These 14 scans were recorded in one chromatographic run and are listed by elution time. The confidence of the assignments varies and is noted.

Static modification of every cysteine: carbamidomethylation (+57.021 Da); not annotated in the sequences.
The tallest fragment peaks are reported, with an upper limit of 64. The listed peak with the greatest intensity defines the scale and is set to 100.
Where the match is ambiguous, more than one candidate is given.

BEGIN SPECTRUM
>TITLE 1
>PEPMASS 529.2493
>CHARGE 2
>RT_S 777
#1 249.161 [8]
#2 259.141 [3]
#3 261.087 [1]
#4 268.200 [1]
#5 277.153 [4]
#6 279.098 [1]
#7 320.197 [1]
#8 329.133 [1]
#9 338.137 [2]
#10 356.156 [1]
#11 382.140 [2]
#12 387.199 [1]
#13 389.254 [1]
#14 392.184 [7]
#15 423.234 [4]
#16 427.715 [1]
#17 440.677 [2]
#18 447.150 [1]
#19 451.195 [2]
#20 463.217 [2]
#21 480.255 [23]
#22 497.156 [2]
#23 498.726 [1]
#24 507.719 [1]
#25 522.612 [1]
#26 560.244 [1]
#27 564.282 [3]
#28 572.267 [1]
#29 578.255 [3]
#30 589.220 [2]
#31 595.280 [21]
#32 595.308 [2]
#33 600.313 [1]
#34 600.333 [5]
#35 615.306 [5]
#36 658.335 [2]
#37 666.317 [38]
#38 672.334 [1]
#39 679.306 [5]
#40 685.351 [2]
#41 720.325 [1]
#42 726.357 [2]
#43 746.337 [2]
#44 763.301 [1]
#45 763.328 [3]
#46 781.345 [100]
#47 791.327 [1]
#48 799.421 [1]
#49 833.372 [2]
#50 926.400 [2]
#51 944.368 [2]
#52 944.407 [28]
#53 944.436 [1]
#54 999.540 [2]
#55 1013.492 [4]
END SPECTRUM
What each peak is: 781.345 y_7 | 666.317 y_6 | 944.407 y_8 | 480.255 y_4 | 595.280 y_5 | 249.161 a_2 | 392.184 b_3 | 423.234 y_3 | 277.153 b_2 | 763.328 y_7-H2O | 259.141 b_2-H2O | 463.217 b_4 | 926.400 y_8-H2O | 279.098 internal YD
Proposed sequence: LYDAN(deam)GFTR (confidence 90%)
PTMs: deamidation on N5
Calculated mass: 1056.4876 Da
Precursor error: -3.4 ppm
Explained intensity: 77%
Source protein: Alpha-glucan phosphorylase (Amuc_0235, B2UMC9)

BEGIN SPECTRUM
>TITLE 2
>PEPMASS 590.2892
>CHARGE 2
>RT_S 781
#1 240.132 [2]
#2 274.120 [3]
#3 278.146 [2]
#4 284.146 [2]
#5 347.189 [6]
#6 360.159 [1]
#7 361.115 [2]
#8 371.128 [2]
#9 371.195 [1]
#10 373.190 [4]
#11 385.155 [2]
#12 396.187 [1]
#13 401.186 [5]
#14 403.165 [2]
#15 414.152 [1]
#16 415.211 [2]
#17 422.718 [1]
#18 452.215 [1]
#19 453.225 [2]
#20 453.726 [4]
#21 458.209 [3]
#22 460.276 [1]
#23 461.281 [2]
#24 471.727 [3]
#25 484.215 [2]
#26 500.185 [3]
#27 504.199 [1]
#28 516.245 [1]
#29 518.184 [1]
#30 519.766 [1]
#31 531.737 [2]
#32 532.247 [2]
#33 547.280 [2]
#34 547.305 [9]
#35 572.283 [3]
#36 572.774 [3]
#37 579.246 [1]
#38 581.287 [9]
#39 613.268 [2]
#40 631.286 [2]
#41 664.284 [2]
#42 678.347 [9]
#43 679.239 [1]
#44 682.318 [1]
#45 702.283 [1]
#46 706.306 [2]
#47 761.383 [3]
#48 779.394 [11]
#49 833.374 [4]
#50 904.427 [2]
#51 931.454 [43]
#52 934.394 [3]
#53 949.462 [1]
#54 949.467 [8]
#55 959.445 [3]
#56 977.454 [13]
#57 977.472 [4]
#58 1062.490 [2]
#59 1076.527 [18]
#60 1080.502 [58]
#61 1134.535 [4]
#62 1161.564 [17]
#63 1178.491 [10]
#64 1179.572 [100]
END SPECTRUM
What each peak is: 1179.572 precursor | 1080.502 y_10 | 931.454 y_9-H2O | 779.394 y_7 | 581.287 precursor-H2O^2 | 547.305 y_5 | 678.347 y_6 | 949.467 y_9 | 347.189 y_3 | 401.186 b_4 | 373.190 a_4 | 833.374 b_8 | 761.383 y_7-H2O | 403.165 internal MST(-h2o)T | 1062.490 y_10-H2O | 904.427 b_9 | 532.247 y_10-NH3^2 | 484.215 b_5-H2O | 460.276 y_4 | 702.283 b_7-H2O | 422.718 y_8-H2O^2
Proposed sequence: VMST(-h2o)TMSIAEK (confidence 45%); or VMS(-h2o)TTMSIAEK (confidence 40%)
Localization is not certain.
Source protein: Type II secretion system protein E (Amuc_1586, B2ULL9)

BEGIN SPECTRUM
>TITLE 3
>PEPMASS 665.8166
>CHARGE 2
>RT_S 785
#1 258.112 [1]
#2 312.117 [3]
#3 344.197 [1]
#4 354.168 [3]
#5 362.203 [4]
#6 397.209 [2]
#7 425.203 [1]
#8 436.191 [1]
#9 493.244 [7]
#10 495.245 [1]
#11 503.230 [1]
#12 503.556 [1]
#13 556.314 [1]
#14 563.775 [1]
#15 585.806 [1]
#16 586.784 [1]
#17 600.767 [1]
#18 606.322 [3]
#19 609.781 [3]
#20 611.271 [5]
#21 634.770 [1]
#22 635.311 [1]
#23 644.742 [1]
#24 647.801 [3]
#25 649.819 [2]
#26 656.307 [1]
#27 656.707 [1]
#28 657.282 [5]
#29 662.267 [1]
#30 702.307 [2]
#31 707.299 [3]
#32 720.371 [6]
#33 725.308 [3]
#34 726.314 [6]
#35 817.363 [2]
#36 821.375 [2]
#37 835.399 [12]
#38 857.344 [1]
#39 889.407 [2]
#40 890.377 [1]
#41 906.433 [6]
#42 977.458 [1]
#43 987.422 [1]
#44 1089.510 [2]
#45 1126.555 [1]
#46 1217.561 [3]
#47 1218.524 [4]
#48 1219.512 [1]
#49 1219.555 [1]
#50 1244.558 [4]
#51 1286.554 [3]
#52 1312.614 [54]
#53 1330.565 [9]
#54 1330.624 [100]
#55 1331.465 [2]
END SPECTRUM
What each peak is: 1330.624 precursor | 835.399 y_8 | 493.244 y_5 | 906.433 y_9 | 720.371 y_7 | 611.271 b_6 | 362.203 y_4 | 1217.561 y_12 | 312.117 internal Q(-nh3)EA | 725.308 b_7 | 354.168 b_3 | 707.299 b_7-H2O | 606.322 y_6 | 821.375 b_8-NH3 | 889.407 y_9-NH3 | 397.209 a_4 | 600.767 y_12-NH3^2 | 425.203 b_4 | 344.197 y_4-H2O
Proposed sequence: LQ(-nh3)EAADNLMSAGK (confidence 70%)

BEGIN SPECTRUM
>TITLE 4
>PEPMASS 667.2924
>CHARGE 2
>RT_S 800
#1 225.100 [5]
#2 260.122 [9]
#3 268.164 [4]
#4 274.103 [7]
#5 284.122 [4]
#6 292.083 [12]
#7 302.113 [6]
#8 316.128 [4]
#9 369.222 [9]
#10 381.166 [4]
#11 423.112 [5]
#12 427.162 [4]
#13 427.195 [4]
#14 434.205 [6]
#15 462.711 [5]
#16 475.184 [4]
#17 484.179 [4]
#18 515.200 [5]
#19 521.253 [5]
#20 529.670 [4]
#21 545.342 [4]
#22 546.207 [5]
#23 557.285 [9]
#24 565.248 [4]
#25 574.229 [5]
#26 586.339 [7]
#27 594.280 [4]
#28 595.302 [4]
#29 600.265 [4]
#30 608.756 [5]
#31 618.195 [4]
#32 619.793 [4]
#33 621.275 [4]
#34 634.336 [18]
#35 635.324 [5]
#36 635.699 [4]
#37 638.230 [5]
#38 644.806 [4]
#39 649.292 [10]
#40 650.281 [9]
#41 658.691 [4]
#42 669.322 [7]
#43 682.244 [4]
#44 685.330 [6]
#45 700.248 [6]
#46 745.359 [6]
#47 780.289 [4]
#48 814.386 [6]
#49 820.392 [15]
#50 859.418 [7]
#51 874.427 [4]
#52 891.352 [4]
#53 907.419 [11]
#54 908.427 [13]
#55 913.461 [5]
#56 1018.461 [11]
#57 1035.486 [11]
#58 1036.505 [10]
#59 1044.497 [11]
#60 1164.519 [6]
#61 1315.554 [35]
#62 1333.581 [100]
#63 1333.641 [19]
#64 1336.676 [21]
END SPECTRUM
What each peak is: 1333.581 precursor | 634.336 y_6 | 820.392 y_8 | 1018.461 y_10 | 907.419 y_9 | 745.359 y_7-H2O | 700.248 b_6 | 521.253 y_5 | 427.162 b_3 | 565.248 y_11-H2O^2 | 316.128 b_2 | 682.244 b_6-H2O
Proposed sequence: WEQ(-nh3)SGELGGMTR (confidence 30%)

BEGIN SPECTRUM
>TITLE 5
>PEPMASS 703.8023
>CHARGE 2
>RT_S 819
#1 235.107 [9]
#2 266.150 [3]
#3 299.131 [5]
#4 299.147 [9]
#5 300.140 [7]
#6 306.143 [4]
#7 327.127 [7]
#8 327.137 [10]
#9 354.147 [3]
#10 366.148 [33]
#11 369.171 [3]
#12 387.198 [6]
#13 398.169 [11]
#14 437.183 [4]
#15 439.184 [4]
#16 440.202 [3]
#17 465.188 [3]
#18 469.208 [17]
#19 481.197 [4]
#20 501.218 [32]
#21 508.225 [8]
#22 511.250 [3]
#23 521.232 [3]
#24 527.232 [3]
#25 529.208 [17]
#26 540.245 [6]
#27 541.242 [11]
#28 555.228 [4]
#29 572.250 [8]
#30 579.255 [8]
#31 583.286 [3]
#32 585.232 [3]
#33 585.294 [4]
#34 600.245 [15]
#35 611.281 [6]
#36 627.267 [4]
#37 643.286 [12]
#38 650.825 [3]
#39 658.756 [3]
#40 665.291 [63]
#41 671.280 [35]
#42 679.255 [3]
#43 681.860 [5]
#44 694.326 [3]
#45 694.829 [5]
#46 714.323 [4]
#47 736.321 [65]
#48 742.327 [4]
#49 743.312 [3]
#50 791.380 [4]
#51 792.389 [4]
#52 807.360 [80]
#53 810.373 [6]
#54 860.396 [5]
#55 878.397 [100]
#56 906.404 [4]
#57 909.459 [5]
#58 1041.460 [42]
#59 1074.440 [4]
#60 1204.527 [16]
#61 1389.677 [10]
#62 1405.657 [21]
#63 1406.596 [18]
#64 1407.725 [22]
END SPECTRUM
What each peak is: 878.397 y_8 | 807.360 y_7 | 736.321 y_6 | 665.291 y_5 | 1041.460 y_9 | 671.280 b_6 | 366.148 b_3 | 501.218 a_4 | 1406.596 precursor | 469.208 internal AYYA | 529.208 b_4 | 1204.527 y_10 | 600.245 b_5 | 643.286 a_6 | 398.169 internal AYY | 235.107 internal AY | 572.250 a_5 | 387.198 y_3 | 860.396 y_8-H2O | 742.327 b_7 | 306.143 internal YAA | 714.323 a_7 | 521.232 y_9^2
Proposed sequence: MAYYAAAYDET(-h2o)R (confidence 55%); or MAYYAAAYDE(-h2o)TR (confidence 20%); or MAYYAAAYD(-h2o)ETR (confidence 10%)
Localization is not certain.
Source protein: Type II and III secretion system protein (Amuc_1098, B2UR39)

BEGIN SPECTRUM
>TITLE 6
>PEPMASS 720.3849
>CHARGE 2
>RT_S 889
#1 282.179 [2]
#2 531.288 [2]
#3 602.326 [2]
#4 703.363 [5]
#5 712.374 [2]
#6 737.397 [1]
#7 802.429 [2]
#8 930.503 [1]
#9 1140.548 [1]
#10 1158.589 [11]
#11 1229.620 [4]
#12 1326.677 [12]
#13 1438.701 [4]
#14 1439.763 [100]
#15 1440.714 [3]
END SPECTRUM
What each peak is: 1439.763 precursor | 1326.677 y_13 | 1158.589 y_11 | 703.363 y_7 | 1229.620 y_12 | 531.288 y_5 | 802.429 y_8 | 602.326 y_6 | 282.179 b_3 | 930.503 y_9 | 737.397 b_7
Proposed sequence: IPAPMQVTASTPAR (confidence 99%)
PTMs: none
Calculated mass: 1438.7602 Da
Precursor error: -3.5 ppm
Explained intensity: 94%
Source protein: Glycoside hydrolase family 95 (Amuc_0186, B2UM81)

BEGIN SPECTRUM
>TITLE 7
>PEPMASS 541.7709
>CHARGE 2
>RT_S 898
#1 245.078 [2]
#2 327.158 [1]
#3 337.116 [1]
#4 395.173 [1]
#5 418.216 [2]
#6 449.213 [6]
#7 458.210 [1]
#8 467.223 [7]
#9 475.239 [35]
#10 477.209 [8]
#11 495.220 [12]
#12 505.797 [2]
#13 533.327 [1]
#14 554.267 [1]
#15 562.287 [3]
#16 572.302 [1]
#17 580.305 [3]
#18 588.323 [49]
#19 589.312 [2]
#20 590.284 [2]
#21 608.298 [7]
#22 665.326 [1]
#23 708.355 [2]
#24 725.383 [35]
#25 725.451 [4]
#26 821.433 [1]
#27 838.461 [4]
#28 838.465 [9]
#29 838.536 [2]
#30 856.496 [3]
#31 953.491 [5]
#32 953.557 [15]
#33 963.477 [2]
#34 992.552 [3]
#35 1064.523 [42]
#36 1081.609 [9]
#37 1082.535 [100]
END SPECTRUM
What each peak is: 1082.535 precursor | 588.323 y_5 | 725.383 y_6 | 475.239 y_4 | 495.220 b_4 | 838.465 y_7 | 477.209 b_4-H2O | 467.223 a_4 | 608.298 b_5 | 953.491 y_8 | 580.305 a_5 | 708.355 y_6-NH3 | 245.078 b_2 | 590.284 b_5-H2O | 418.216 y_3 | 665.326 b_6 | 458.210 y_4-NH3 | 821.433 y_7-NH3
Proposed sequence: EDLHLGWGR (confidence 99%)
PTMs: none
Calculated mass: 1081.5305 Da
Precursor error: -3.0 ppm
Explained intensity: 73%
Source protein: oligopeptidase A (Amuc_2167, B2UPU6)

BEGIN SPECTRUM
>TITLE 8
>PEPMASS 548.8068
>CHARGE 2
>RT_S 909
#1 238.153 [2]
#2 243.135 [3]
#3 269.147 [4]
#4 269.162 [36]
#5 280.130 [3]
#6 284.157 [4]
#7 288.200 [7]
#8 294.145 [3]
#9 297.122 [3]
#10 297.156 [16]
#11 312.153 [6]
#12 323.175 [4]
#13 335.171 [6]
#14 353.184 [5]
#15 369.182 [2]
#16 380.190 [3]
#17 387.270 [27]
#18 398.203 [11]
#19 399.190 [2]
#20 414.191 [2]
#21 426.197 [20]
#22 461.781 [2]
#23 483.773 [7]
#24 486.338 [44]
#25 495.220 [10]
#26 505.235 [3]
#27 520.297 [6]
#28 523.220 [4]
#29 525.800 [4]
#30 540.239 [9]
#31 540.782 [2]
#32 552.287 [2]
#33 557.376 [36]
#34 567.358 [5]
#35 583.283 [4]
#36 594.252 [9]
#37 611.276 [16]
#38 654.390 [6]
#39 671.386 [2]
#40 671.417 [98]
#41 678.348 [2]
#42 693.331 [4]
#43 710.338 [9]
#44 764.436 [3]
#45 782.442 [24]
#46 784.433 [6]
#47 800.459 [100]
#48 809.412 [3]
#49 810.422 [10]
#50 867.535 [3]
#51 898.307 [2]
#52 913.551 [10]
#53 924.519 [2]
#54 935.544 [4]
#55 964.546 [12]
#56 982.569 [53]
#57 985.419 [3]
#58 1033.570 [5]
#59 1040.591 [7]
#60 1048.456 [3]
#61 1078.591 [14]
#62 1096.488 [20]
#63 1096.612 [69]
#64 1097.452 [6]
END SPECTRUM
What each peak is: 800.459 y_7 | 671.417 y_6 | 1096.612 precursor | 982.569 y_9 | 486.338 y_4 | 557.376 y_5 | 269.162 a_4 | 387.270 y_3 | 782.442 y_7-H2O | 426.197 b_5 | 297.156 b_4 | 611.276 b_7 | 964.546 y_9-H2O | 398.203 a_5 | 913.551 y_8 | 540.239 b_6 | 594.252 b_7-NH3 | 710.338 b_8 | 288.200 y_2 | 312.153 internal S(-h2o)LE | 520.297 y_10^2 | 654.390 y_6-NH3 | 583.283 a_7 | 243.135 internal LE | 294.145 internal S(-h2o)LE-H2O | 809.412 b_9
Proposed sequence: GGS(-h2o)LENAVVIR (confidence 90%)
PTMs: dehydration on S3
Calculated mass: 1095.6037 Da
Precursor error: -4.2 ppm
Explained intensity: 78%
Source protein: Multifunctional fusion protein (lpxC, B2UNL5)

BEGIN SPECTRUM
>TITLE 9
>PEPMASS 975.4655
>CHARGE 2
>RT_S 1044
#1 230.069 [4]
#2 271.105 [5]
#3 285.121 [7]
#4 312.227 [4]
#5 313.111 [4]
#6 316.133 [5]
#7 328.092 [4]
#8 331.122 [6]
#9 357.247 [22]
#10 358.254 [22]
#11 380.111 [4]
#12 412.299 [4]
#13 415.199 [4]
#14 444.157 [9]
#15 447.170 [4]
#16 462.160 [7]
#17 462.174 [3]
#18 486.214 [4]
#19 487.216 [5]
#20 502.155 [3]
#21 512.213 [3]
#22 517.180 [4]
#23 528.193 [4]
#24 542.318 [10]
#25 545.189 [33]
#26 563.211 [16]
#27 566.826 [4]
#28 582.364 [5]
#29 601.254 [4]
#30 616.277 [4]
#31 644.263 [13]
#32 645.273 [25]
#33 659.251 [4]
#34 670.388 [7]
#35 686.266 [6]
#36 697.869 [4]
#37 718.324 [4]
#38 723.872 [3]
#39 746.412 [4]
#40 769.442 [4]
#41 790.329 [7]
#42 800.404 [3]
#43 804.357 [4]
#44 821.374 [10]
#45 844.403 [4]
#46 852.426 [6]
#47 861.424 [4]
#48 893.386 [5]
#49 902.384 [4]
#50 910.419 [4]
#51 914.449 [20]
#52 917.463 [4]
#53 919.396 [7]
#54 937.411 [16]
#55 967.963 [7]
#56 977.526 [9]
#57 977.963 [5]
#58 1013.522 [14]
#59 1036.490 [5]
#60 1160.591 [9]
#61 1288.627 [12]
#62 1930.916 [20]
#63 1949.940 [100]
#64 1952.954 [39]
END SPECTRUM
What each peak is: 357.247 y_3 | 914.449 y_8 | 563.211 b_5 | 937.411 b_8 | 1013.522 y_9 | 644.263 b_6-H2O | 444.157 b_4-H2O | 1160.591 y_10 | 919.396 b_8-H2O | 462.160 b_4 | 670.388 y_6 | 790.329 b_7 | 331.122 b_3 | 852.426 y_15-NH3^2 | 1036.490 b_9 | 313.111 b_3-H2O
Proposed sequence: N(deam)NTMTVQFVDEQGQPIK (confidence 85%); or NN(deam)TMTVQFVDEQGQPIK (confidence 10%)
Localization is not certain.
PTMs: deamidation on N1
Calculated mass: 1948.9200 Da
Precursor error: -1.8 ppm
Explained intensity: 28%
Source protein: Uncharacterized protein (Amuc_1569, B2ULK3)

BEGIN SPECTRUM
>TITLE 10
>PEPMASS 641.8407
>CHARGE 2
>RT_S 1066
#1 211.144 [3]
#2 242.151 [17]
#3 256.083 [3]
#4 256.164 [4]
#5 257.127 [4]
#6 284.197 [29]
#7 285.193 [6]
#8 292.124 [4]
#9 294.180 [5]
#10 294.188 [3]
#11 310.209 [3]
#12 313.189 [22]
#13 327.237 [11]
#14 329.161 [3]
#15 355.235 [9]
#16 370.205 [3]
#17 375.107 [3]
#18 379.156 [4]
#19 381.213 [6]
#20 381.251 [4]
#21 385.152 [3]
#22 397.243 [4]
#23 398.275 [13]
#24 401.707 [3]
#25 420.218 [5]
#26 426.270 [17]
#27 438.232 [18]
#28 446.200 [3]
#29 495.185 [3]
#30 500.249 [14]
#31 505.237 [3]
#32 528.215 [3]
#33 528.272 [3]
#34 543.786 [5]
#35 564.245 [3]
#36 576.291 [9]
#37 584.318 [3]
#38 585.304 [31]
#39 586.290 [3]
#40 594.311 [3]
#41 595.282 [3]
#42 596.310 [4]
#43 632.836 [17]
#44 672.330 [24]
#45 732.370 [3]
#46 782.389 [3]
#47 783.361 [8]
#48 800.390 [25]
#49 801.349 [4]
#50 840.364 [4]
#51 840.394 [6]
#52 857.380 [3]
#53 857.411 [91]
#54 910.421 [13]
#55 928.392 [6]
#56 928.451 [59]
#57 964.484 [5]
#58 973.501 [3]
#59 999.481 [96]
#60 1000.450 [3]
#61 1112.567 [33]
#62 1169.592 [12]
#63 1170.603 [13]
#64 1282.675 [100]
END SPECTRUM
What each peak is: 1282.675 precursor | 999.481 y_10 | 857.411 y_8 | 928.451 y_9 | 1112.567 y_11 | 585.304 y_5 | 284.197 b_3 | 800.390 y_7 | 672.330 y_6 | 313.189 internal GIAA | 438.232 y_4 | 242.151 internal GIA | 426.270 b_5 | 632.836 precursor-H2O^2 | 500.249 y_10^2 | 1170.603 y_12 iso1 | 398.275 a_5 | 1169.592 y_12 | 327.237 a_4 | 355.235 b_4 | 576.291 y_12-H2O^2 | 783.361 y_7-NH3 | 840.394 y_8-NH3 | 381.213 y_3 | 294.180 y_2 | 420.218 y_4-H2O | 256.164 internal IAA | 782.389 y_7-H2O
Proposed sequence: IGIAAGQSFGSFK (confidence 99%)
PTMs: none
Calculated mass: 1281.6717 Da
Precursor error: -3.8 ppm
Explained intensity: 84%
Source protein: Outer membrane autotransporter barrel domain protein (Amuc_0687, B2UPY9)

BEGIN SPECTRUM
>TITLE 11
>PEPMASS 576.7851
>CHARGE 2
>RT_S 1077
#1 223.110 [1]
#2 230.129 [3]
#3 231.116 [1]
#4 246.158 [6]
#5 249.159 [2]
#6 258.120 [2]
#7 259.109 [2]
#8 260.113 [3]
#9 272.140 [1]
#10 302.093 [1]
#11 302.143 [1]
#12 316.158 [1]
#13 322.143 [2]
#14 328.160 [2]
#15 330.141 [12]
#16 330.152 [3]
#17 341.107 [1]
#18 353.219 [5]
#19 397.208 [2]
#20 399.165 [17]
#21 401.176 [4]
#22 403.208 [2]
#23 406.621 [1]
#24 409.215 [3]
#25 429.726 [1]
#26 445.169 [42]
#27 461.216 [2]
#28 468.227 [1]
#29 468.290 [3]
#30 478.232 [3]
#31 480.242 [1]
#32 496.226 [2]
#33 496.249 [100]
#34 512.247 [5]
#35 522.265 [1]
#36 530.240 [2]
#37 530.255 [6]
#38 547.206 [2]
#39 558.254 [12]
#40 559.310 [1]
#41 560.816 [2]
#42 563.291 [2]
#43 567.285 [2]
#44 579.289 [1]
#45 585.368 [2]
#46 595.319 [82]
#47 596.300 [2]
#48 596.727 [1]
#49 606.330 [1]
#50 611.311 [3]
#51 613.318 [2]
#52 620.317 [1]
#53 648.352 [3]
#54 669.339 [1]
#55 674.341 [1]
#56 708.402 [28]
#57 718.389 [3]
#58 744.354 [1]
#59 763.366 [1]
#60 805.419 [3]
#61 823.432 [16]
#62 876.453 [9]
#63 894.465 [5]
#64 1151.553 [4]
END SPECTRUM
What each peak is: 496.249 y_4 | 595.319 y_5 | 445.169 b_4 | 708.402 y_6 | 823.432 y_7 | 558.254 b_5 | 330.141 b_3 | 876.453 y_8-H2O | 246.158 y_2 | 530.255 a_5 | 894.465 y_8 | 409.215 y_3 | 478.232 y_4-H2O | 805.419 y_7-H2O | 259.109 b_2 | 403.208 y_7-H2O^2 | 744.354 b_7 | 231.116 a_2
Proposed sequence: (pyro)-EFADLVSYAR (confidence 75%)

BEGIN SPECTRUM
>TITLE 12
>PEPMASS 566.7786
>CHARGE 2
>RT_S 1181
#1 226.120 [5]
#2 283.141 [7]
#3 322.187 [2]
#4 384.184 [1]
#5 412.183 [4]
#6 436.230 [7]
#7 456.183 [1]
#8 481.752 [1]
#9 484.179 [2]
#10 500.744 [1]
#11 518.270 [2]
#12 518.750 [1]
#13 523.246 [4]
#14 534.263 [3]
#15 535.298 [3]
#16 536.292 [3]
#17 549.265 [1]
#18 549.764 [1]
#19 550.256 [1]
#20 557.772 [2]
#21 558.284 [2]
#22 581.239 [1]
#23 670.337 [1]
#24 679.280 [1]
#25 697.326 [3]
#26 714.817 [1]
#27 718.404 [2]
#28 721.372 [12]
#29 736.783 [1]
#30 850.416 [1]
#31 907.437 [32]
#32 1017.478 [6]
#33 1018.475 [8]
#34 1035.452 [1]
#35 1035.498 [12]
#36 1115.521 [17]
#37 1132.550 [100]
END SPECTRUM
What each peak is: 1132.550 precursor | 907.437 y_7 | 1035.498 y_8 | 721.372 y_5 | 1018.475 y_8-NH3 | 283.141 b_3 | 436.230 y_3 | 1017.478 y_8-H2O | 226.120 b_2 | 412.183 b_4 | 535.298 y_4 | 697.326 b_6 | 557.772 precursor-H2O^2 | 518.270 y_4-NH3 | 322.187 y_2 | 384.184 a_4 | 581.239 b_5-NH3 | 850.416 y_6
Proposed sequence: PQGEWVNFR (confidence 99%)
PTMs: none
Calculated mass: 1131.5461 Da
Precursor error: -3.1 ppm
Explained intensity: 82%
Source protein: Alpha-N-acetylglucosaminidase (Amuc_1220, B2URG0)

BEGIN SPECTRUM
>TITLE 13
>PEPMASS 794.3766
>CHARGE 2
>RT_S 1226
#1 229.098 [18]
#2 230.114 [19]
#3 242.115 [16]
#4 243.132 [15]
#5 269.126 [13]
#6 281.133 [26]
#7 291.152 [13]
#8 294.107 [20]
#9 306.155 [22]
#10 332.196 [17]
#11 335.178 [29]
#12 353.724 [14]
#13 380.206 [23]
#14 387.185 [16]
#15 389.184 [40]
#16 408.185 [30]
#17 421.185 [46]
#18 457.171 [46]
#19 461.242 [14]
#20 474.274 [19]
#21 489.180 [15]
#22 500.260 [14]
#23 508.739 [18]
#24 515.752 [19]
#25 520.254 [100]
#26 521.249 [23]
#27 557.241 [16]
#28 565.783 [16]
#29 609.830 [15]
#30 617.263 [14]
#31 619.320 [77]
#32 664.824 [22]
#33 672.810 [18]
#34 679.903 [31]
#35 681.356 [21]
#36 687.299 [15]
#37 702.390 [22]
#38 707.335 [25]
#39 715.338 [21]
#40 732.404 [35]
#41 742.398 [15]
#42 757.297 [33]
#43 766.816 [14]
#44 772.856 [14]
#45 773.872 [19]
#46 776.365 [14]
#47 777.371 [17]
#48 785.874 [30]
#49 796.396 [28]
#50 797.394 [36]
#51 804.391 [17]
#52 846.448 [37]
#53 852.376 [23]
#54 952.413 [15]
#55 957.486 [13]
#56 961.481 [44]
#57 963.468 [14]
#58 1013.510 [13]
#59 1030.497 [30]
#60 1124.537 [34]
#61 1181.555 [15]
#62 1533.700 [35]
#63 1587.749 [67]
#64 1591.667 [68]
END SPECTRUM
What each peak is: 520.254 y_4 | 619.320 y_5 | 1587.749 precursor | 421.185 y_3 | 961.481 y_8 | 389.184 b_4-H2O | 846.448 y_7 | 732.404 y_6 | 1124.537 y_9 | 664.824 y_11^2 | 306.155 y_2 | 715.338 y_12^2 | 242.115 b_3-H2O | 952.413 b_9-NH3 | 1181.555 y_10
Proposed sequence: GTTFGYN(deam)NLVVDMR (confidence 99%)
PTMs: deamidation on N7
Calculated mass: 1586.7399 Da
Precursor error: -0.8 ppm
Explained intensity: 36%
Source protein: 3-deoxy-8-phosphooctulonate synthase (Amuc_0676, B2UPX8)

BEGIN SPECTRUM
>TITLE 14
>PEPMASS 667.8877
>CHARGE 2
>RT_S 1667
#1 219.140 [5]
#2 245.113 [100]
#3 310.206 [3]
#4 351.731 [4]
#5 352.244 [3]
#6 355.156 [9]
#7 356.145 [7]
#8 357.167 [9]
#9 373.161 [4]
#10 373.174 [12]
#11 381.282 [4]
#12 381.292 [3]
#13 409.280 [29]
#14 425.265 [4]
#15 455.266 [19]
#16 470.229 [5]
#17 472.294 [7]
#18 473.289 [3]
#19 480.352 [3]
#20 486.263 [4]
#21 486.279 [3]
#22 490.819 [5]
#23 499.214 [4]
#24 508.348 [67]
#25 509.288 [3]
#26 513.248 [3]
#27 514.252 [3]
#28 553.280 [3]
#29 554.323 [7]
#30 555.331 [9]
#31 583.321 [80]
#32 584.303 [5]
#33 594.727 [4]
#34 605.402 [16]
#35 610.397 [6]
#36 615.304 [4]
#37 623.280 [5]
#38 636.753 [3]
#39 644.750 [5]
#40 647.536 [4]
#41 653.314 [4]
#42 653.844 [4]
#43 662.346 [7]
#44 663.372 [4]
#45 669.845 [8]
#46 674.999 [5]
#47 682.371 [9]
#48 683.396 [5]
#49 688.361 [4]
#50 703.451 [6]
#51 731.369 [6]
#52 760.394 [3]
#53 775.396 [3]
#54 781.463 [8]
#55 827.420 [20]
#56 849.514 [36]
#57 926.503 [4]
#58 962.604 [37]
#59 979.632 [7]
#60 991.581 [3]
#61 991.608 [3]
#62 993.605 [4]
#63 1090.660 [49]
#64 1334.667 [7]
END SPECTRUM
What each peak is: none made
Proposed sequence: unknown

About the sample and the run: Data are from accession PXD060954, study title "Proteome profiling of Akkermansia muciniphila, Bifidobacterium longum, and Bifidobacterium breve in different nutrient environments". Sample source (organism): Akkermansia muciniphila ATCC BAA-835. The study asks how glycans shape growth and protein expression of Akkermansia muciniphila, Bifidobacterium breve and Bifidobacterium longum in monoculture and pairwise co-culture. Cultures were grown anaerobically for 24 h in BHI base medium alone or with glucose + N-acetylglucosamine, mucin or arabinoxylan, with three biological replicates each, and analysed by label-free proteomics. The peptides come from proteins digested with trypsin. Instrument used: timsTOF Pro.